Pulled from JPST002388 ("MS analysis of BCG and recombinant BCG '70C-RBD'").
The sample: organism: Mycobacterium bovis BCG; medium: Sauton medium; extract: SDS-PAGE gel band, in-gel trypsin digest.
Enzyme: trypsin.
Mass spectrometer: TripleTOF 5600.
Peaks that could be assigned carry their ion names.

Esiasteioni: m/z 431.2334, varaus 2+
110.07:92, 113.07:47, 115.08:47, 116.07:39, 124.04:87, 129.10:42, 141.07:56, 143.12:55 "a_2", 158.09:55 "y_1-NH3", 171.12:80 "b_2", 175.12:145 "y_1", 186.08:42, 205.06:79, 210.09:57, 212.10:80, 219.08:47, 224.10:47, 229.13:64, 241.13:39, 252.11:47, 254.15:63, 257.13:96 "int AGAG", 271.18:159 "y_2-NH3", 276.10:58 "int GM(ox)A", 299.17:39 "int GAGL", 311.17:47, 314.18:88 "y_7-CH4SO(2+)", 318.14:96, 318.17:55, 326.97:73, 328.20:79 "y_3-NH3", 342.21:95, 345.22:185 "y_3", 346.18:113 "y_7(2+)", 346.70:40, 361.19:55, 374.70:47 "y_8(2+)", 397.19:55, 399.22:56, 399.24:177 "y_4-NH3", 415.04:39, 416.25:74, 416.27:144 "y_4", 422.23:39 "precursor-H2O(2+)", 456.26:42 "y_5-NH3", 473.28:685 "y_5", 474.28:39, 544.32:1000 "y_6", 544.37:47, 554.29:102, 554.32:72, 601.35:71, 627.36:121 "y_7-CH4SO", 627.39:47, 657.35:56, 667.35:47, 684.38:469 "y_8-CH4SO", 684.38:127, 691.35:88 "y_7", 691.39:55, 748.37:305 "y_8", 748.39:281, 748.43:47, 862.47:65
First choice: LGM(ox)AGAGLR [99%]
Modifications: oxidation on M3
Formula: C35H64N12O11S
Calculated monoisotopic mass: 860.4538 Da
Error: -1.8 ppm
Cleavages seen: 7 of 8
Neutral mass: 860.452 Da
Stretches of unproven order: G7-L8